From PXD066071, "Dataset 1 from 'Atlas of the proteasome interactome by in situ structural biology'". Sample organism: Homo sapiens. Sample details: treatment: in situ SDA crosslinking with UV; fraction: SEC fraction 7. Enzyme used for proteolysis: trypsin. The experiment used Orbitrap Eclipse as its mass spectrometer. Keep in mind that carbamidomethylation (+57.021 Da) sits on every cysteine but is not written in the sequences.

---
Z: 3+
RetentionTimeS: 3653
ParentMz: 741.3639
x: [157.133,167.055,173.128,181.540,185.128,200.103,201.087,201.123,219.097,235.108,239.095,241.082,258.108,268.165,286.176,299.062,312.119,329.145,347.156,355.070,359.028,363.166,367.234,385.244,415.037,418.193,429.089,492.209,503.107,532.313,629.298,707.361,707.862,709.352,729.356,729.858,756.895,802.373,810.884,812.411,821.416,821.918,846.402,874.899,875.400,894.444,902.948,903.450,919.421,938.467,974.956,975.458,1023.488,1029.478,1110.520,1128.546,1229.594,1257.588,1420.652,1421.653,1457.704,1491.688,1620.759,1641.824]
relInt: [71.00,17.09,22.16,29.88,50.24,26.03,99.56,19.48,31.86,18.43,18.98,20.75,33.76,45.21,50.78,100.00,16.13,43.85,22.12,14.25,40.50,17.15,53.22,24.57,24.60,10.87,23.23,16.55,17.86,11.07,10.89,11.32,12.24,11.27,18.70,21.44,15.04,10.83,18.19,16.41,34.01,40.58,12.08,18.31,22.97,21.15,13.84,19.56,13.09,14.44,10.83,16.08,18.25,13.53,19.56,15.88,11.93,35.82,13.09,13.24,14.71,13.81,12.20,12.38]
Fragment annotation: y2 (219.097), y3 (347.156), y4 (418.193), y14^2 (802.373), y16^2 (919.421), b2 (185.128), b3 (286.176), b4 (385.244), b5 (532.313), b13^2 (707.361), b14^2 (756.895), b15 (1641.824), b15^2 (821.416), b16^2 (902.948), b17^2 (938.467), y2-H2O (201.087), y3-H2O (329.145), b3-H2O (268.165), b4-H2O (367.234), b15-H2O^2 (812.411), a2 (157.133), internal TV-CO (173.128), internal AQ (200.103), internal TV (201.123), internal FS (235.108), internal QE (258.108), internal YAQ (363.166), internal EYAQ (492.209), b13^2 iso1 (707.862), b15^2 iso1 (821.918), b16^2 iso1 (903.450)
Ranked matches:
1) AITVFSPDGHLFQVEYAQEA [very strong]
Modified residues: none; Elemental formula: C102H148N24O32; Monoisotopic mass: 2221.0691 Da; Explained intensity: 56%; Cleavages seen: 11 of 19; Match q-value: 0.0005; Observed mass: 2221.070 Da